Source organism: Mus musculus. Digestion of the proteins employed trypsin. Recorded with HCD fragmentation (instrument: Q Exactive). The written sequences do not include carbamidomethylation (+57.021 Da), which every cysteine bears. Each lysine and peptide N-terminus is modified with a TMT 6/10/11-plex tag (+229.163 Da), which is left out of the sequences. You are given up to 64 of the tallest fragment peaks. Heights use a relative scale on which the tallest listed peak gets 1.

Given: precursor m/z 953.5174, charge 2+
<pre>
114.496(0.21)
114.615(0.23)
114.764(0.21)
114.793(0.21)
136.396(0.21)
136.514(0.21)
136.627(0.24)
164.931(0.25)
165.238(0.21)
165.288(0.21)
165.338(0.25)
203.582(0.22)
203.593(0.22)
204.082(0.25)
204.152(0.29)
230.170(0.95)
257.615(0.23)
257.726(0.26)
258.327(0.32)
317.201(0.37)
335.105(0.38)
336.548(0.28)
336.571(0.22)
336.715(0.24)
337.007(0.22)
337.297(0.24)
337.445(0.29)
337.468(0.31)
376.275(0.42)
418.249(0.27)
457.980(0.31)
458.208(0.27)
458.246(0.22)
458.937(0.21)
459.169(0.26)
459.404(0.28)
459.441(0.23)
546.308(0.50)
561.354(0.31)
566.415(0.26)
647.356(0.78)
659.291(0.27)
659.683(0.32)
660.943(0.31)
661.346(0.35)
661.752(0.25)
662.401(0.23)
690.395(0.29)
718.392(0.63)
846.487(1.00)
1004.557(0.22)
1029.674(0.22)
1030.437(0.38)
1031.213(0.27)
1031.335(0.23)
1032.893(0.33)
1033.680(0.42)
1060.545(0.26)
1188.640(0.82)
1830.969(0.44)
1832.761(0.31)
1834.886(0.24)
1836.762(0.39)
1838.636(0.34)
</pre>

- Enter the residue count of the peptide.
  It has 15 residues.

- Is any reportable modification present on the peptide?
  No, none to report.

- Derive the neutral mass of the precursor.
  The expression (m/z − 1.00728) × 2 evaluates to 1905.020 Da.

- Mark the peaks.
  230.170,cleaved tag
317.201,b1
376.275,y1
418.249,b2
546.308,b3
561.354,y3
647.356,b4
662.401,y4
690.395,a5
718.392,b5
846.487,y6
1004.557,y8
1060.545,b9
1188.640,y10

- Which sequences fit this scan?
  STQTAPSSAPSTGQK
How sure: 0.99

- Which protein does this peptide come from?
  Nuclear pore complex protein Nup214 (Nup214, Q80U93), residues 645 to 659.